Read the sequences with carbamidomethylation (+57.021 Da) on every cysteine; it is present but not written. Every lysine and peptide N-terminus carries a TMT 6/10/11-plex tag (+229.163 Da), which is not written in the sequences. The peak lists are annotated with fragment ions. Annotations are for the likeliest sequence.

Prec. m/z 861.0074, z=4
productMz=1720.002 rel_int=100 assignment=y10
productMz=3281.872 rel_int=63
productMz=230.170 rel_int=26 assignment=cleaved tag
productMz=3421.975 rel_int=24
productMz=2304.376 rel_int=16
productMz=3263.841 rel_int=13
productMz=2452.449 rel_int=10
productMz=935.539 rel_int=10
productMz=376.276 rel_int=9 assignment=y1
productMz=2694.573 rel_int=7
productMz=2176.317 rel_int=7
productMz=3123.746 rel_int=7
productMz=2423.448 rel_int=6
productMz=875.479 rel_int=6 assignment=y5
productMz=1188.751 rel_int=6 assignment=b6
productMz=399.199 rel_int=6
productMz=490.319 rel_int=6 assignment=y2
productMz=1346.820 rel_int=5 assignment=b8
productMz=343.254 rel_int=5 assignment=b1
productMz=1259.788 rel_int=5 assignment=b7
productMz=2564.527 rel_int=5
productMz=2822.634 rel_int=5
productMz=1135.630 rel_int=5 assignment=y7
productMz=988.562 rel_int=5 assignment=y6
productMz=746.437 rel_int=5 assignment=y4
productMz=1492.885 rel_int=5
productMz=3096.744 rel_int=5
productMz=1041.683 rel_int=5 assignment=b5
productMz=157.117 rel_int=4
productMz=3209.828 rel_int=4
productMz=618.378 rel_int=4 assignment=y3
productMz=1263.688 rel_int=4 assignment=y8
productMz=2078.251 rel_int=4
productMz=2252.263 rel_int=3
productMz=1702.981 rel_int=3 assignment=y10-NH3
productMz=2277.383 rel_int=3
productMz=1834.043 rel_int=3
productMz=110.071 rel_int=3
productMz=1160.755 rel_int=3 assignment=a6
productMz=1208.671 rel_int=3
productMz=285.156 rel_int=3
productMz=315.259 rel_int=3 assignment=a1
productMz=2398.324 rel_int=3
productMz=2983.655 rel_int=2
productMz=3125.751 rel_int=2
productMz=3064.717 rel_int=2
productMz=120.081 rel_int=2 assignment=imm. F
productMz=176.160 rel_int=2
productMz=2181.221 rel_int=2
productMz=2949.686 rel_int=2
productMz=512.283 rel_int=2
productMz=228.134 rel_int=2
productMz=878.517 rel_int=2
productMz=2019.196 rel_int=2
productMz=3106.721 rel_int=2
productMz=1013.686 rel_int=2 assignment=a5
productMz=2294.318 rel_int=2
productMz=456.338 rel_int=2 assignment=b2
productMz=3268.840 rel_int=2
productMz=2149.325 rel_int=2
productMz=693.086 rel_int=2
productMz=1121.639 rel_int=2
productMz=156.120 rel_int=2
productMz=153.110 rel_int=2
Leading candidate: LLNNKFASFIDKVQFLEQQNK (prob. 99%)
Calculated mass: 3440.0003 Da | Precursor error: +0.1 ppm | Backbone bonds with an ion: 15 of 20 | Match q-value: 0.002 | Neutral mass: 3440.000 Da

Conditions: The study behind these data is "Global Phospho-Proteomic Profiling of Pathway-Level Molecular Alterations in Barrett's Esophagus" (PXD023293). Material from Homo sapiens was analysed. Experimental condition: material: esophageal biopsy; multiplexed: Barrett's esophagus, paired adjacent normal and non-Barrett's control biopsies. Protein cleavage by trypsin. Note that the instrument was Q Exactive HF-X. Note that fragments of known charge are reported as if singly charged.